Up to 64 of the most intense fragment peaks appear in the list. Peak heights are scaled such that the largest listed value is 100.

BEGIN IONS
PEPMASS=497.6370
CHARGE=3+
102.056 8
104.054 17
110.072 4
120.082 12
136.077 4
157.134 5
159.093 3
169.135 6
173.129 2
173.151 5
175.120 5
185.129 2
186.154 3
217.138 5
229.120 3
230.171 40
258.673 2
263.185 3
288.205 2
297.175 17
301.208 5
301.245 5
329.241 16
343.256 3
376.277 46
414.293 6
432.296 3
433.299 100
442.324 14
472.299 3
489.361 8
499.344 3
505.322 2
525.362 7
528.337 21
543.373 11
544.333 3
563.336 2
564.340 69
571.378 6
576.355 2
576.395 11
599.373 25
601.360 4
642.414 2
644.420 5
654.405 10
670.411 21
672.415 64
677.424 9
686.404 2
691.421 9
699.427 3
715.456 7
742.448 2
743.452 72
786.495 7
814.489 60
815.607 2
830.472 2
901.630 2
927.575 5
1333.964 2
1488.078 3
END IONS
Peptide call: [TMT6plex]-VLTEAAIMGK[TMT6plex]
Est. probability: 0.99
Modifications: a TMT 6/10/11-plex tag on the N-terminus and a TMT 6/10/11-plex tag on K10; Monoisotopic mass: 1489.8944 Da; Precursor mass error: -3.5 ppm; Explained intensity: 71%; Bonds covered: 9 of 9; From protein: DNA-directed RNA polymerase subunit beta' (rpoC, Q0K607); Residues: 1337-1346; Residues whose order the peaks leave open: none
Ions assigned:
376.277	y1
433.299	y2
564.340	y3
677.424	y4
329.241	b1
442.324	b2
543.373	b3
672.415	b4
743.452	b5
814.489	b6
927.575	b7
525.362	b3-H2O
654.405	b4-H2O
301.245	a1
644.420	a4
715.456	a5
786.495	a6
157.134	int AI-CO
185.129	int AI
102.056	immonium E
104.054	immonium M
230.171	intact tag

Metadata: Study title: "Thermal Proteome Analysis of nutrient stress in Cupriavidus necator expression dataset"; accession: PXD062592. The sample derives from Cupriavidus necator H16. The sample: strain: H16; material: cells. Proteolytic enzyme: trypsin. Mass spectrometer: Q Exactive. Peaks come from MaxQuant's processed lists, in which most multiply charged fragments are given as 1+.